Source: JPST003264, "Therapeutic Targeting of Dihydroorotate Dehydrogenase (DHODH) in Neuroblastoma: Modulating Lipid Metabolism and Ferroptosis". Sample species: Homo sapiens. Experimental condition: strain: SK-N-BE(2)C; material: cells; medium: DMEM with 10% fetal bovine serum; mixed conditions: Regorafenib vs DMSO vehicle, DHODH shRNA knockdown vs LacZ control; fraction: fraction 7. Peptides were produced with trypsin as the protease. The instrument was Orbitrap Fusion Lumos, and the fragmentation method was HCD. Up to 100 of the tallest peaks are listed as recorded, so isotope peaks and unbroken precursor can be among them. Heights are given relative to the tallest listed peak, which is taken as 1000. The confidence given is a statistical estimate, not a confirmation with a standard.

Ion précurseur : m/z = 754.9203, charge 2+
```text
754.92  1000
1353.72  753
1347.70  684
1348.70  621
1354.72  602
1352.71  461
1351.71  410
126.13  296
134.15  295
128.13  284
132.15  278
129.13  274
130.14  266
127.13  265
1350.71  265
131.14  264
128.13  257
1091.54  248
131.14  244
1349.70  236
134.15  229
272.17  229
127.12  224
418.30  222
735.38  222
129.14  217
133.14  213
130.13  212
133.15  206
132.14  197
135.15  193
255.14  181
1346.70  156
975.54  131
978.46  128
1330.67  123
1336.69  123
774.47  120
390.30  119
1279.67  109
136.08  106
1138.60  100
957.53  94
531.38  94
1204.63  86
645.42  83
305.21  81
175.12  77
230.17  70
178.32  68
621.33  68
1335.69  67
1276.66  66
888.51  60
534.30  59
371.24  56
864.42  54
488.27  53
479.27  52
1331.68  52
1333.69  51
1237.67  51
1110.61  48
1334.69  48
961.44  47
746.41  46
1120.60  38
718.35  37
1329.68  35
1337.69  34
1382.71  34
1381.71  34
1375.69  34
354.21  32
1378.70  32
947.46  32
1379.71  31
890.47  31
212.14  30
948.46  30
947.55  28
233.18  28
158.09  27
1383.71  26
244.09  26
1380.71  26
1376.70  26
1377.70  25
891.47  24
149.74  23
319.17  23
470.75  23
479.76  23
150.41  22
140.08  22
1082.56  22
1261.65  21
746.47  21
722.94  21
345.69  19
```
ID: (+304.21)-LLNENSYVPR (0.99)
Modifications: a TMTpro tag on the N-terminus
Chemical formula: C61[13C]7H110N16[15N]2O20
Calculated monoisotopic mass: 1507.8319 Da
Bond coverage: 9 of 9
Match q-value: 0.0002
Species: Homo sapiens
Order taken from the database: none
Marked peaks:
175.12,y1
272.17,y2
371.24,y3
534.30,y4
621.33,y5
735.38,y6
864.42,y7
978.46,y8
1091.54,y9
418.30,b1
531.38,b2
645.42,b3
774.47,b4
888.51,b5
975.54,b6
1138.60,b7
1237.67,b8
158.09,y1-NH3
255.14,y2-NH3
354.21,y3-NH3
718.35,y6-NH3
961.44,y8-NH3
957.53,b6-H2O
1120.60,b7-H2O
390.30,a1
746.47,a4
947.55,a6
1110.61,a7
746.41,precursor-NH3++
754.92,precursor++
136.08,Y immonium
305.21,tag ion
126.13,tag reporter
127.12,tag reporter
127.13,tag reporter
128.13,tag reporter
128.13,tag reporter
129.13,tag reporter
129.14,tag reporter
130.13,tag reporter
130.14,tag reporter
131.14,tag reporter
131.14,tag reporter
132.14,tag reporter
132.15,tag reporter
133.14,tag reporter
133.15,tag reporter
134.15,tag reporter
134.15,tag reporter
135.15,tag reporter